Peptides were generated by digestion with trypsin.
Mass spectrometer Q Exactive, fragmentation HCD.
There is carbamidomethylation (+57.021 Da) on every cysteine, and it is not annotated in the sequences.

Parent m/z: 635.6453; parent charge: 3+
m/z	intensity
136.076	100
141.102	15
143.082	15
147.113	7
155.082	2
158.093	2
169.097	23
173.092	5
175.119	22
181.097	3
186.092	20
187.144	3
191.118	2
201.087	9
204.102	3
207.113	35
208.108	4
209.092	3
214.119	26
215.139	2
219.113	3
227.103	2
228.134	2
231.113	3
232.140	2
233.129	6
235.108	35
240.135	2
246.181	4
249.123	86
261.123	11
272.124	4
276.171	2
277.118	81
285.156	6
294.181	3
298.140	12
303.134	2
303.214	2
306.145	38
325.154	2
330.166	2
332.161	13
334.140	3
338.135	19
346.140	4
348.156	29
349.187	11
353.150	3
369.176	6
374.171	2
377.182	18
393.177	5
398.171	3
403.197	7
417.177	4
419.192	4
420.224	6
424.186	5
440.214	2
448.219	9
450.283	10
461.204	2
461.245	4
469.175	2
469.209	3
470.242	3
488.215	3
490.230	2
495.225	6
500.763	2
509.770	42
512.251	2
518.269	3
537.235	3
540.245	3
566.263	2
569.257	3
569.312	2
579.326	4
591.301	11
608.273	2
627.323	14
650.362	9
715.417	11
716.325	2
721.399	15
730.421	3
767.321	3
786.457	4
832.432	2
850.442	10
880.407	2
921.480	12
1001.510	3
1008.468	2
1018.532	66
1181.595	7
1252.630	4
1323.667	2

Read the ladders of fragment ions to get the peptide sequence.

For the precursor at m/z 635.6453 in charge state 3+, the neutral mass is 1903.914 Da.

y series, read from the C-terminus, beginning at water plus a proton (19.018):
y1 175.119: +156.101 = R
y2 303.214: +128.095 = K
y3 450.283: +147.069 = F
y4 579.326: +129.043 = E
y5 650.362: +71.036 = A
y6 721.399: +71.037 = A
y7 850.442: +129.043 = E
y8 921.480: +71.038 = A
y9 1018.532: +97.052 = P
y10 1181.595: +163.063 = Y
y11 1252.630: +71.035 = A
y12 1323.667: +71.037 = A
From the last y ion up to MH+: 581.25 = an unassigned stretch

From the N-terminus, the b series, with one proton (1.007) as its origin:
b2 277.118: +276.111 = a mass that would fit E + F
b3 348.156: +71.038 = A

From b 348.156, y 1323.667 and the neutral mass: 234.11 = a mass that would fit A + Y, or F + S, or H + P

Putting the steps together: <gap 276.111>A<gap 234.11>AAYPAEAAEFKR. This is not a full sequence.

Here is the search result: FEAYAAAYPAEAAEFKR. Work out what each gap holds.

276.111: FE, 276.111 by calculation
234.11: YA, 234.100 by calculation
The peptide's calculated mass is 1903.910 Da.

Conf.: 99%
Peak assignments:
175.119	y1
303.214	y2
450.283	y3
579.326	y4
650.362	y5
721.399	y6
850.442	y7
921.480	y8
461.245	y8^2
1018.532	y9
509.770	y9^2
1181.595	y10
591.301	y10^2
1252.630	y11
1323.667	y12
277.118	b2
348.156	b3
158.093	y1-NH3
832.432	y7-H2O
1001.510	y9-NH3
500.763	y9-H2O^2
249.123	a2
141.102	PA-CO internal
143.082	AA internal
169.097	PA internal
173.092	EA-CO internal
201.087	EA internal
207.113	AY-CO internal
214.119	AAA internal
233.129	YP-CO internal
235.108	AY internal
261.123	YP internal
272.124	AEA internal
276.171	FK internal
298.140	PAE internal
306.145	AYA internal
332.161	AYP internal
369.176	PAEA internal
377.182	AYAA internal
403.197	AAYP internal
419.192	AAEF internal
440.214	PAEAA internal
461.204	YPAE internal
569.257	PAEAAE internal
136.076	imm Y